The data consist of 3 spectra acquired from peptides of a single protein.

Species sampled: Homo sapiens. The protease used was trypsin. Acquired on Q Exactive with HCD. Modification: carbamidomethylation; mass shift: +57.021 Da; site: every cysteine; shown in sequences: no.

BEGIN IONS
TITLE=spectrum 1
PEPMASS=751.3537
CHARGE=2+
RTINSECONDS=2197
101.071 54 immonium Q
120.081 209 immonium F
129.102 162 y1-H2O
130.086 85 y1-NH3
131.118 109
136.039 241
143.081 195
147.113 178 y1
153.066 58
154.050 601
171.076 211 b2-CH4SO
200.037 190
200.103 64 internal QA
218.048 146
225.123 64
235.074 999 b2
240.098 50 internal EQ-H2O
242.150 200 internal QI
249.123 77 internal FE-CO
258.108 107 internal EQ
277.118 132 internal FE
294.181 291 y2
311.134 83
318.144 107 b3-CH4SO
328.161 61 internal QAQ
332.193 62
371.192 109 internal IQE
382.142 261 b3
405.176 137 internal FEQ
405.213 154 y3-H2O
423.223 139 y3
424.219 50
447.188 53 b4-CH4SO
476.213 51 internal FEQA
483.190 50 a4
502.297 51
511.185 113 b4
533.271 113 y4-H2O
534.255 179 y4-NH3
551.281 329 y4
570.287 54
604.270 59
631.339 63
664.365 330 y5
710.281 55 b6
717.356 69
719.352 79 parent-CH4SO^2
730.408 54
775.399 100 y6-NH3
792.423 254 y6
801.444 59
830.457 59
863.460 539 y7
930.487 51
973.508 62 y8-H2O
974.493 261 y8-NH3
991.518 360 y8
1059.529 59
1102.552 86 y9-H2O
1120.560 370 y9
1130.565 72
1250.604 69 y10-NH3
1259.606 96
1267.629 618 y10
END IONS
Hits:
- SM(ox)FEQAQIQEFK - 99%

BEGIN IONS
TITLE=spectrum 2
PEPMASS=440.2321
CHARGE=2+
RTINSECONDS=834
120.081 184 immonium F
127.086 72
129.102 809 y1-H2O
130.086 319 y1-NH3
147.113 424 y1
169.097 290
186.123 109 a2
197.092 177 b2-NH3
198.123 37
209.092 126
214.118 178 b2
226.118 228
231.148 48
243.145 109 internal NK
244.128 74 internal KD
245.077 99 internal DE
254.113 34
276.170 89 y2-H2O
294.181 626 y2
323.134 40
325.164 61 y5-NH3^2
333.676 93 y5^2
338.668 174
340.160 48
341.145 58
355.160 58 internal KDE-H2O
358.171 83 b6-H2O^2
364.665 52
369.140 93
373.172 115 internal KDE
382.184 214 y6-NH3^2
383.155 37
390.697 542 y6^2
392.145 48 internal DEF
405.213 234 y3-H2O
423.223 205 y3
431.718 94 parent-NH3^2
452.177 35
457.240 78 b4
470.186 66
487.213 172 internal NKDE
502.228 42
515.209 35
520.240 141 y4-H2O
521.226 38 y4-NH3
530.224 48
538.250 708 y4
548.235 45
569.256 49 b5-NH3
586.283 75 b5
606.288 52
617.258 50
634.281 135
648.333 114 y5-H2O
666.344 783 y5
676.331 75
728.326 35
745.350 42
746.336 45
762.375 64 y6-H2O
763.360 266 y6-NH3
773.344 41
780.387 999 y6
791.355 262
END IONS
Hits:
- VNKDEFK - 99%

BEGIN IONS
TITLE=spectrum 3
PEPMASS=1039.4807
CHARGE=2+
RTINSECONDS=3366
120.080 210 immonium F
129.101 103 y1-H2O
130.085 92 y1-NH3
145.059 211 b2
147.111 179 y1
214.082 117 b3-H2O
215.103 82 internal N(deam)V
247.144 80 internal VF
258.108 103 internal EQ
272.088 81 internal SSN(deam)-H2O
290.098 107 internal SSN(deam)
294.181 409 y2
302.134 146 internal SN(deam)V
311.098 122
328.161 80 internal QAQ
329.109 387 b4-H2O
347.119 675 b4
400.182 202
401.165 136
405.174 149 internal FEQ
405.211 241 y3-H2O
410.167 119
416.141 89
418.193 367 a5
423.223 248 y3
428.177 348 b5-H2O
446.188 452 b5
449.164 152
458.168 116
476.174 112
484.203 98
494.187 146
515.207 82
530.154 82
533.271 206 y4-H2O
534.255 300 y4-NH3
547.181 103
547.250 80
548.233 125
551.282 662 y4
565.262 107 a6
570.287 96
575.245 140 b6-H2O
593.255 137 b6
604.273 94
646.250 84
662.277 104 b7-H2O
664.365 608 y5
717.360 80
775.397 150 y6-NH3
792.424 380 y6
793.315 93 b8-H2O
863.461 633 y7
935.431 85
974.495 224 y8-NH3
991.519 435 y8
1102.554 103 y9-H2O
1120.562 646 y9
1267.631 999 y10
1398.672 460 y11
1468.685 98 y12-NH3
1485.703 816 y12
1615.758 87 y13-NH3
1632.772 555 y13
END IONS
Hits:
- GSSN(deam)VFSMFEQAQIQEFK - 99%

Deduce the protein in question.
Myosin regulatory light chain 2, atrial isoform (MYL7, Q01449).

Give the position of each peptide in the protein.
GSSNVFSMFEQAQIQEFK (21-38), SMFEQAQIQEFK (27-38), VNKDEFK (122-128).

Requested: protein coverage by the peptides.
Coverage 14% (25/175 residues).